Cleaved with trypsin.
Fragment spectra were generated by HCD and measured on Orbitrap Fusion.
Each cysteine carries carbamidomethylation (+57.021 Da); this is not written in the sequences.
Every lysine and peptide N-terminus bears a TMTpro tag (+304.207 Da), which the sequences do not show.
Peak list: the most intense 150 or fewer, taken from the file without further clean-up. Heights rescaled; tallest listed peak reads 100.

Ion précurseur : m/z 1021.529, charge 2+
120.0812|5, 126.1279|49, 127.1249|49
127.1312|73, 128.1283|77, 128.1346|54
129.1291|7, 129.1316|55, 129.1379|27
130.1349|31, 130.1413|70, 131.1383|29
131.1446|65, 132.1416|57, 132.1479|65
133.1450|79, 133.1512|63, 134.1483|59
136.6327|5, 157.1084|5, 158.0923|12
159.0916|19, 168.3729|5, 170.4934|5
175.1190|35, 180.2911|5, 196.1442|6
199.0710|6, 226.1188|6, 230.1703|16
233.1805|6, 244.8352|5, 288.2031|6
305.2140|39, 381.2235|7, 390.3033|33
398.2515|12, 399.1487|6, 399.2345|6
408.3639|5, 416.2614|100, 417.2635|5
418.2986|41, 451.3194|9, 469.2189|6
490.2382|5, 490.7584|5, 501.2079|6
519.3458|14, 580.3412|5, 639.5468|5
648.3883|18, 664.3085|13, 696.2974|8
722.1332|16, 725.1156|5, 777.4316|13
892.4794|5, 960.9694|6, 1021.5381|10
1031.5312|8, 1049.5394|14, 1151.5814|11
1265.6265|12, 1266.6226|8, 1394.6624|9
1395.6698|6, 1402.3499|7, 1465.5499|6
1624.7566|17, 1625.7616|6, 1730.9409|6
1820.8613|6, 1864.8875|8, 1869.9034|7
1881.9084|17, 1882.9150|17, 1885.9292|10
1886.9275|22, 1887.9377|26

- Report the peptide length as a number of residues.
  Residue count: 14.

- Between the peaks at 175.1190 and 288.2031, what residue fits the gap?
  The distance between the peaks is 113.0841, which fits the residue mass of leucine or isoleucine (L/I), 113.0841.

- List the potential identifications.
  1) LTEENGTWYLDQIR: confident

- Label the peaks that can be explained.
  reporter ion 126.1279; reporter ion 127.1249; reporter ion 127.1312; reporter ion 128.1283; reporter ion 128.1346; reporter ion 129.1291; reporter ion 129.1316; reporter ion 129.1379; reporter ion 130.1349; reporter ion 130.1413; reporter ion 131.1383; reporter ion 131.1446; reporter ion 132.1416; reporter ion 132.1479; reporter ion 133.1450; reporter ion 133.1512; reporter ion 134.1483; y1-H2O 157.1084; y1-NH3 158.0923; imm. W 159.0916; y1 175.1190; y2 288.2031; whole tag 305.2140; a1 390.3033; y3-H2O 398.2515; y3-NH3 399.2345; y3 416.2614; y3 iso1 417.2635; b1 418.2986; b2 519.3458; b3 648.3883; b4 777.4316; b7-H2O 1031.5312; b7 1049.5394; y9 1151.5814; y10 1265.6265; y10 iso1 1266.6226; y11 1394.6624; y11 iso1 1395.6698; y13 1624.7566; y13 iso1 1625.7616

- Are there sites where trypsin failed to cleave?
  Zero.

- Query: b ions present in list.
  b1, b2, b3, b4 and b7.